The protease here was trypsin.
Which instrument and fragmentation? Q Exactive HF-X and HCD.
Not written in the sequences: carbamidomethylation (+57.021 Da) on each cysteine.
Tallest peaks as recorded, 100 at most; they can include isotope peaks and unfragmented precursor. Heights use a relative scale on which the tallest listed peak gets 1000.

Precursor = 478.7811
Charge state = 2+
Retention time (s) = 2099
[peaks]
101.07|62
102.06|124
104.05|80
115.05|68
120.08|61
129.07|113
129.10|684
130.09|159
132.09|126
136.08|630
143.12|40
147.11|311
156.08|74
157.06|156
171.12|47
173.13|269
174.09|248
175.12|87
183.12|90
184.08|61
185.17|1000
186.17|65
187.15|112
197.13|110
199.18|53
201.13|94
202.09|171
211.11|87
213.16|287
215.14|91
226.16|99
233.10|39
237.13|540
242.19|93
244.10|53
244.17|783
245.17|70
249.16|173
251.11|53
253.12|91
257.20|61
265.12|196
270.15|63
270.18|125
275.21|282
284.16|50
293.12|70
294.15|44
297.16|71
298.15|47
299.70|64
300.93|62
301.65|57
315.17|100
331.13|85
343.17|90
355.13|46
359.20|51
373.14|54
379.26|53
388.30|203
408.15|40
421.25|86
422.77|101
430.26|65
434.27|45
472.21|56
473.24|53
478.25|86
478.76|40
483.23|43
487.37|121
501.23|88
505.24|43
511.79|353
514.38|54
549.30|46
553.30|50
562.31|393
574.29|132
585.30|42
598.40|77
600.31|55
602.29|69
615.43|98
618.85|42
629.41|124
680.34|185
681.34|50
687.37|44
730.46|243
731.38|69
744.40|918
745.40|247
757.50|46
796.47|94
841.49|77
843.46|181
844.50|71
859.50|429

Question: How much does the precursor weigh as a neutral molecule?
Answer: Mass (neutral) 955.548 Da, computed as (m/z − 1.00728) × 2.

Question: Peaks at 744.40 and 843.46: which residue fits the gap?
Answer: The gap comes to 99.06. The residue that fits is valine (V), residue mass 99.07.

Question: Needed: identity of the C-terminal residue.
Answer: Lysine, written K.

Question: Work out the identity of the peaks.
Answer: {"147.11": "y1 +K", "244.17": "y2 +P", "359.20": "y3 +D", "473.24": "y4 +N", "237.13": "y4^2", "574.29": "y5 +T", "687.37": "y6 +L", "744.40": "y7 +G", "843.46": "y8 +V", "213.16": "b2 +IV", "270.18": "b3 +G", "129.10": "y1-H2O", "130.09": "y1-NH3", "226.16": "y2-H2O", "185.17": "a2", "242.19": "a3", "331.13": "internal TND", "186.17": "a2 isotope", "245.17": "y2 isotope", "745.40": "y7 isotope"}

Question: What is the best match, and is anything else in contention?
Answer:
1. IVGLTNDPK | almost certain

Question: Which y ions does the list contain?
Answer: y1, y2, y3, y4, y5, y6, y7 and y8.

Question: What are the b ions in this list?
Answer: b2 and b3.